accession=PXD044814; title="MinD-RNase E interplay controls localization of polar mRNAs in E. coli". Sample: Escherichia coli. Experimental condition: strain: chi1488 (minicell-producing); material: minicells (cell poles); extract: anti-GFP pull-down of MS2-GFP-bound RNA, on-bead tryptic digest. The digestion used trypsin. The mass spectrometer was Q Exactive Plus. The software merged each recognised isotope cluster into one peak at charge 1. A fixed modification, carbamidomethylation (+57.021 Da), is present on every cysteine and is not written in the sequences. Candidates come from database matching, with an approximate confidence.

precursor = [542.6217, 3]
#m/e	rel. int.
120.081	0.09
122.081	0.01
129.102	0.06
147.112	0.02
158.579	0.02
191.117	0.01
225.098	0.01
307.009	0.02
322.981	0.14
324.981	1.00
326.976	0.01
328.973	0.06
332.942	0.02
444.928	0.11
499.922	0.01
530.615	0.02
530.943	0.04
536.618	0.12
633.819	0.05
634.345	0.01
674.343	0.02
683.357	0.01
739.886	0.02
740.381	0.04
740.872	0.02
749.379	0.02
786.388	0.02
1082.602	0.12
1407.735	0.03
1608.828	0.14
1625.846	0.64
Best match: FAARPQDHSQKVNK (fairly confident)
PTMs: none
Molecular formula: C70H112N24O21
Theoretical neutral mass: 1624.8434 Da
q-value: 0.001
Observed mass: 1624.843 Da
Order taken from the database: A3-D7, H8-K11
Assigned peaks: y1 (147.112) | y12 (1407.735) | y13(2+) (739.886) | b7 (786.388) | b11(2+) (633.819) | b12(2+) (683.357) | b13(2+) (740.381) | y1-H2O (129.102) | b12-H2O(2+) (674.343) | a2 (191.117) | parent-H2O(3+) (536.618) | parent (1625.846) | F immonium (120.081)